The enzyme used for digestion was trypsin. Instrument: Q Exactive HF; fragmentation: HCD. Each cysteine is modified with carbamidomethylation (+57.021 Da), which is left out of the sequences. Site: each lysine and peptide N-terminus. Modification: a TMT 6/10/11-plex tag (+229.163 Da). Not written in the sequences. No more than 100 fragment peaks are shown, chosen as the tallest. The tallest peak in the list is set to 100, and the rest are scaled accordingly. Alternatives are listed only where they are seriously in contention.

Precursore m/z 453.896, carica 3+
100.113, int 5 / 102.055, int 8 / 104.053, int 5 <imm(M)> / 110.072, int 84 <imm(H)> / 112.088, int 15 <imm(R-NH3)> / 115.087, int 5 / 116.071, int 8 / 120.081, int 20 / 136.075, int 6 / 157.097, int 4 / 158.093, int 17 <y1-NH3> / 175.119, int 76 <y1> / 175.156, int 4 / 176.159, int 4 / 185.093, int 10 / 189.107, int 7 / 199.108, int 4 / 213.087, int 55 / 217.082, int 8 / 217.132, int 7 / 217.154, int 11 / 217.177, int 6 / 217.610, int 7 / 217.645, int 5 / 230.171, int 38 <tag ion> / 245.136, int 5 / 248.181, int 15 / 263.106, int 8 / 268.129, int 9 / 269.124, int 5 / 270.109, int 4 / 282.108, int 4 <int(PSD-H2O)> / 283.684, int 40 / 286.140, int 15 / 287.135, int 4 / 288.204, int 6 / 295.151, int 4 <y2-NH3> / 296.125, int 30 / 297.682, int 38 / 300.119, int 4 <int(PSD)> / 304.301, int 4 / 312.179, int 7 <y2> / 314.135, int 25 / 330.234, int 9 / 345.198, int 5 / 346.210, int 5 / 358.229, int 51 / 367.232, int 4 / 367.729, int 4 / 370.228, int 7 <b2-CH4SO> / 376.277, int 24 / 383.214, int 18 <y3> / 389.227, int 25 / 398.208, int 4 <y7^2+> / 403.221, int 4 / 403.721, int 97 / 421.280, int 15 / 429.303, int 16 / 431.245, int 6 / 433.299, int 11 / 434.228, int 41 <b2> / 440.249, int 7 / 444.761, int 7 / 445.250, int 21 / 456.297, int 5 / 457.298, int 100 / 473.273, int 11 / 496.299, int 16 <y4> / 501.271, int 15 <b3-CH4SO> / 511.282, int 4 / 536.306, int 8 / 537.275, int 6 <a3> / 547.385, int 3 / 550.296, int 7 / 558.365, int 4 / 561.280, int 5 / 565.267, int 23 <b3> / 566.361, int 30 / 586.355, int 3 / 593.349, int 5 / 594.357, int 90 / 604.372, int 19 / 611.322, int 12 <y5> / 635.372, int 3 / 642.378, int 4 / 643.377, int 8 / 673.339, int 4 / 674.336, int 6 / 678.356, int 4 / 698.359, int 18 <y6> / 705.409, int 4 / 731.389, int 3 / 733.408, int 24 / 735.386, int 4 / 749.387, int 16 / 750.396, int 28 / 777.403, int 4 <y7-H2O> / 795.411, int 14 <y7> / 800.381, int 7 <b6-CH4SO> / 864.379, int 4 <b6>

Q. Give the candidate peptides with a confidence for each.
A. M[+15.9949]GMPSDLAHR 99%